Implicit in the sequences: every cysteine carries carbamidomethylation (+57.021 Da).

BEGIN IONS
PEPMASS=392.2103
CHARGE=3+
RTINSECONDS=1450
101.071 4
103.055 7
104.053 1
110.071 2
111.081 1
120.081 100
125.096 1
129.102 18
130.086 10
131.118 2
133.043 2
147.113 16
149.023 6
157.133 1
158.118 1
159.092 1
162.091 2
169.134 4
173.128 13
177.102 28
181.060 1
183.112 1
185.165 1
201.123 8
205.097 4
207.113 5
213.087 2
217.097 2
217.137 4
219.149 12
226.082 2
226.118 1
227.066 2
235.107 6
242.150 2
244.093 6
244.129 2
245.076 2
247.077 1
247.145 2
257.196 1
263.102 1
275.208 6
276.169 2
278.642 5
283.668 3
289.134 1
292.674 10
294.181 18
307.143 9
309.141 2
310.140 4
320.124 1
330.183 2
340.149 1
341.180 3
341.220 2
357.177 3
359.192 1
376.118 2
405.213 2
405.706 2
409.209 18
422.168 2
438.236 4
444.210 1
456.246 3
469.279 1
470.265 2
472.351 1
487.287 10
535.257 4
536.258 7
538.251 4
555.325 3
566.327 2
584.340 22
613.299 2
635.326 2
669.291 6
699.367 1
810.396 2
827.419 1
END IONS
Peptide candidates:
1. FSLQDPPN[Deamidated]KK (fairly confident, 90%)
Molecular formula: C53H83N13O17
Theoretical neutral mass: 1173.6030 Da
Share of listed intensity explained: 58%
Bonds covered: 7 of 9
Measured neutral mass: 1173.609 Da
Residues the ladder does not order: F1-S2, P7-N8
Fragment matches: y1+ 147.113; y2+ 275.208; y4+ 487.287; y5+ 584.340; y5++ 292.674; y6+ 699.367; y7+ 827.419; b2+ 235.107; y1-H2O+ 129.102; y1-NH3+ 130.086; y2-H2O+ 257.196; y4-H2O+ 469.279; y4-NH3+ 470.265; y6-H2O++ 341.180; y7-NH3+ 810.396; y7-H2O++ 405.213; y7-NH3++ 405.706; b2-H2O+ 217.097; b3-H2O+ 330.183; a2+ 207.113; int. SL-CO 173.128; int. SL-H2O 183.112; int. SL 201.123; int. DP 213.087; int. LQ 242.150; int. QD 244.093; int. N[Deamidated]K 244.129; int. DPP 310.140; int. LQD 357.177; int. PPN[Deamidated]K 438.236; int. SLQD 444.210; Imm-Q 101.071; Imm-F 120.081

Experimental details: The material is from Homo sapiens. The sample: method: Q Exactive, LC-MS/MS. The sample was digested using trypsin. Tandem mass spectra were obtained by HCD.